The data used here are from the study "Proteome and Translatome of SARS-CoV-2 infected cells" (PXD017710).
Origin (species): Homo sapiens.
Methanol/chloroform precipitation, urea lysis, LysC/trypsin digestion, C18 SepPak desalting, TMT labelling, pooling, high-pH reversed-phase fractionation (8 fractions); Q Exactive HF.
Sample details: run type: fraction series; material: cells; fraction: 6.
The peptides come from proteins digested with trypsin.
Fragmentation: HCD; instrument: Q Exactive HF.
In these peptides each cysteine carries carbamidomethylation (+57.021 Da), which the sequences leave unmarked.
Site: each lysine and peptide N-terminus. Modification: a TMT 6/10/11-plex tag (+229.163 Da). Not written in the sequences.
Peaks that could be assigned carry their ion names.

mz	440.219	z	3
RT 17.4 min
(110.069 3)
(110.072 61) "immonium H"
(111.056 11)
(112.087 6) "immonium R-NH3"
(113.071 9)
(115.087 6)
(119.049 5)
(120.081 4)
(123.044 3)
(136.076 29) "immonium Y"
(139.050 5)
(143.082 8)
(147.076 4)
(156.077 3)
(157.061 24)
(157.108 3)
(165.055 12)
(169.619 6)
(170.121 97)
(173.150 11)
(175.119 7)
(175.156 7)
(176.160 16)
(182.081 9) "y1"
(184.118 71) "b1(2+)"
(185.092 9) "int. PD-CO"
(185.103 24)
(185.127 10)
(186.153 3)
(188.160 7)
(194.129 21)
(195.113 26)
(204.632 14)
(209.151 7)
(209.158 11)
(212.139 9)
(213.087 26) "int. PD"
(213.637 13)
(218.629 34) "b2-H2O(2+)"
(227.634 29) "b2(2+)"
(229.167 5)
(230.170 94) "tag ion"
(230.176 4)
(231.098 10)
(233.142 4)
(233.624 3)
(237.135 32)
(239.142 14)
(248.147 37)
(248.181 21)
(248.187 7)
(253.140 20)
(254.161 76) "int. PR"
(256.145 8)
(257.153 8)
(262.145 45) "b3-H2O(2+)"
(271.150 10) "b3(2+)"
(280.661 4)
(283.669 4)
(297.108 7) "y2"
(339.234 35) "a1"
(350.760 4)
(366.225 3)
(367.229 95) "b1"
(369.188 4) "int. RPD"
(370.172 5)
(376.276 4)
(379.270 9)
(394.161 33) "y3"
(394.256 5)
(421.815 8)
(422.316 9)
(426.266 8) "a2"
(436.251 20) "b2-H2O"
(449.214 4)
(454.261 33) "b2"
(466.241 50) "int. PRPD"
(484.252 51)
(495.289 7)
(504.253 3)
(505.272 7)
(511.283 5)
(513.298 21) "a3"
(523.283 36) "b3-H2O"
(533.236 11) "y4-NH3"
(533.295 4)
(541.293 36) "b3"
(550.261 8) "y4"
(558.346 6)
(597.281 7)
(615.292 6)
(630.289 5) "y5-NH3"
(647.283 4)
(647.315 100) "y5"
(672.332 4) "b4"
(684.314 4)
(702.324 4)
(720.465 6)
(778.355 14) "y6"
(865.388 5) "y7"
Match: HSSMPRPDY
Reliability: almost certain
Modified residues: only the fixed ones | Monoisotopic mass: 1317.6339 Da | Explained intensity: 58% | Bond coverage: 8 of 8 | Species: Homo sapiens | Precursor neutral mass: 1317.635 Da | Order not shown by the fragments: none